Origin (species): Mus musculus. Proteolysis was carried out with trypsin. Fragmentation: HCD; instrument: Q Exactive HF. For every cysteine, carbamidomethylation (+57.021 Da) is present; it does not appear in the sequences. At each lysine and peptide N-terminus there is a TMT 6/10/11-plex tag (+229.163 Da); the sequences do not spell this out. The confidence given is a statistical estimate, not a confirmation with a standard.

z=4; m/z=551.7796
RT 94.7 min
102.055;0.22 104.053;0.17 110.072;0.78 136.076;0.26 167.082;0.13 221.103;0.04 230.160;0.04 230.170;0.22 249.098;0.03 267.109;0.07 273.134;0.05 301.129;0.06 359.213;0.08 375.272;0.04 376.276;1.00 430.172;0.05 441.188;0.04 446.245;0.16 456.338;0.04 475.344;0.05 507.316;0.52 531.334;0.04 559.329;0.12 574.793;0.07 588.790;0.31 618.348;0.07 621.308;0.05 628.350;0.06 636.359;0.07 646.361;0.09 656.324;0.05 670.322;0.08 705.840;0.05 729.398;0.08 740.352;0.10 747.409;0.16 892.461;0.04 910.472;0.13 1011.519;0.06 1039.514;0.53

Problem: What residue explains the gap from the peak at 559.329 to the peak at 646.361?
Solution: Here the gap is 87.032, a match for serine (S) with its residue mass of 87.032.

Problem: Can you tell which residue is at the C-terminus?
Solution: Lysine (K)

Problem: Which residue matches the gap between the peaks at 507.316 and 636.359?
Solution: Subtraction gives 129.043, which matches the residue mass of glutamate (E) (129.043).

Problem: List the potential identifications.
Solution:
#1 ESLSTYEHYASAEMK 0.99

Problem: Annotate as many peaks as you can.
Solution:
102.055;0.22[Imm-E] 104.053;0.17[Imm-M] 110.072;0.78[Imm-H] 136.076;0.26[Imm-Y] 167.082;0.13[unknown] 221.103;0.04[unknown] 230.160;0.04[unknown] 230.170;0.22[tag ion] 249.098;0.03[EH-H2O internal] 267.109;0.07[EH internal] 273.134;0.05[HY-CO internal] 301.129;0.06[HY internal] 359.213;0.08[b1+] 375.272;0.04[unknown] 376.276;1.00[y1+] 430.172;0.05[YEH internal] 441.188;0.04[unknown] 446.245;0.16[b2+] 456.338;0.04[unknown] 475.344;0.05[unknown] 507.316;0.52[y2+] 531.334;0.04[a3+] 559.329;0.12[b3+] 574.793;0.07[unknown] 588.790;0.31[b8++] 618.348;0.07[y3-H2O+] 621.308;0.05[unknown] 628.350;0.06[b4-H2O+] 636.359;0.07[y3+] 646.361;0.09[b4+] 656.324;0.05[unknown] 670.322;0.08[b9++] 705.840;0.05[b10++] 729.398;0.08[b5-H2O+] 740.352;0.10[b11-H2O++] 747.409;0.16[b5+] 892.461;0.04[b6-H2O+] 910.472;0.13[b6+] 1011.519;0.06[a7+] 1039.514;0.53[b7+]

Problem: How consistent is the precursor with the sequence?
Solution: Expected m/z 551.7791; deviation +0.9 ppm.